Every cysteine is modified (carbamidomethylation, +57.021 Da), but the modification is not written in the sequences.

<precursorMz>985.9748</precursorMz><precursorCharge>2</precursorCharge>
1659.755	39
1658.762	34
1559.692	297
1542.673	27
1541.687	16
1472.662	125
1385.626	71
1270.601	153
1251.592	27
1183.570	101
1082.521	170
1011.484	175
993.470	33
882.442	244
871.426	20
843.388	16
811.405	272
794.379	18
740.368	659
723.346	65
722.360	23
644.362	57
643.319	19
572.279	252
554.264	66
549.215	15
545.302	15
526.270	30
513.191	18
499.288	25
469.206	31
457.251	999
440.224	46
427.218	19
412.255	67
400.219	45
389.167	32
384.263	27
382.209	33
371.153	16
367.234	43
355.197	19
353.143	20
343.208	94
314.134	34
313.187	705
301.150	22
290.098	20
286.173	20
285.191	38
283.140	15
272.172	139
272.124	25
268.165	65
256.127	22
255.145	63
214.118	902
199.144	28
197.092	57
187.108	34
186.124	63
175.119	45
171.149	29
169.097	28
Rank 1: VNVVSSDSTAEAAPAN(deam)NAPR (confidence 98%)
Modified residues: deamidation on N16 | Elemental formula: C80H131N25O33 | Calculated monoisotopic mass: 1969.9341 Da | Error: +0.5 ppm | Backbone bonds with an ion: 18 of 19 | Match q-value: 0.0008 | Measured neutral mass: 1969.935 Da
Ion assignments:
169.10	int AP
171.15	int VV-CO
175.12	y1
186.12	a2
187.11	int VS
197.09	b2-NH3
199.14	int VV
214.12	b2
255.15	y2-NH3
268.17	int VVS-H2O
272.12	int AEA
272.17	y2
283.14	int NAP
285.19	a3
286.17	int VVS
290.10	int SSD
313.19	b3
343.21	y3
384.26	a4
389.17	int VSSD
400.22	int NVVS
412.26	b4
440.22	y4-NH3
457.25	y4
469.21	int PAN(deam)NA
499.29	b5
572.28	y5
643.32	y6
723.35	y7-NH3
740.37	y7
794.38	y8-NH3
811.41	y8
882.44	y9
993.47	y10-H2O
1011.48	y10
1082.52	y11
1183.57	y12
1270.60	y13
1385.63	y14
1472.66	y15
1541.69	y16-H2O
1542.67	y16-NH3
1559.69	y16
1658.76	y17
1659.76	y17 13C

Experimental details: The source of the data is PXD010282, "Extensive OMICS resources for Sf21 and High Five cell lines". The study's record names Spodoptera frugiperda and Trichoplusia ni. Experimental condition: strain: Sf21; material: cells; extract: tryptic peptides, high pH reversed-phase prefractionated; method: MaxQuant Andromeda peak list, HCD FTMS. Enzyme used for proteolysis: trypsin. Fragments with a clear isotope pattern were recalculated as singly charged ions.